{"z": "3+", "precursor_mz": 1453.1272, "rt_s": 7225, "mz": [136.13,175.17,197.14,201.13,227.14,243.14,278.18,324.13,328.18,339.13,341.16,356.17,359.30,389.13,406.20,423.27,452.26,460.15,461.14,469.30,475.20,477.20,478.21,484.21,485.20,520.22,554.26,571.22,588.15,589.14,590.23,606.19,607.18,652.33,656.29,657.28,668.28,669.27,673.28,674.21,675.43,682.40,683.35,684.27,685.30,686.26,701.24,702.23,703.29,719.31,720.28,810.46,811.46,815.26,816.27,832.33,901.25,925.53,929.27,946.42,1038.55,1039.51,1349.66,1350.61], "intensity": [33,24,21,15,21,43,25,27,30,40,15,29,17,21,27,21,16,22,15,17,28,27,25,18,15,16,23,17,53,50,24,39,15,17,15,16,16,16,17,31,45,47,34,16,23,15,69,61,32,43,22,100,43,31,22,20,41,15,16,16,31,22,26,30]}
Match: EAYNQLINPEPVMFPTVADLNVTPLQLPVDIDKPILAIR
Probability correct: 90%
Calculated monoisotopic mass: 4356.3443 Da | Share of listed intensity explained: 45% | Bonds covered: 13 of 38 | Taxon: Salmonella phage | Neutral mass: 4356.360 Da | Stretches of unproven order: E1-A2, Y3-Q5, P9-T23, P24-L27, P28-D30, P34-L36, A37-I38
Assignments: 175.17 is y1, 359.30 is y3, 682.40 is y6, 810.46 is y7, 925.53 is y8, 1038.55 is y9, 1349.66 is y12, 675.43 is y12^2, 901.25 is y16^2, 201.13 is b2, 606.19 is b5, 719.31 is b6, 832.33 is b7, 946.42 is b8, 341.16 is y3-H2O, 460.15 is b4-H2O, 588.15 is b5-H2O, 701.24 is b6-H2O, 1350.61 is b12-H2O, 136.13 is immonium Y, 607.18 is b5+i, 720.28 is b6+i, 811.46 is y7+i, 1039.51 is y9+i

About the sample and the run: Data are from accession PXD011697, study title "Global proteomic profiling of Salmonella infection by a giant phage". Taxonomy: Salmonella phage SPN3US. Conditions of this sample: material: cells; medium: M9CA medium with glucose. enzyme=trypsin. Spectra from Orbitrap Fusion Lumos. Fragments were measured at unit resolution, so match them within 0.5 m/z.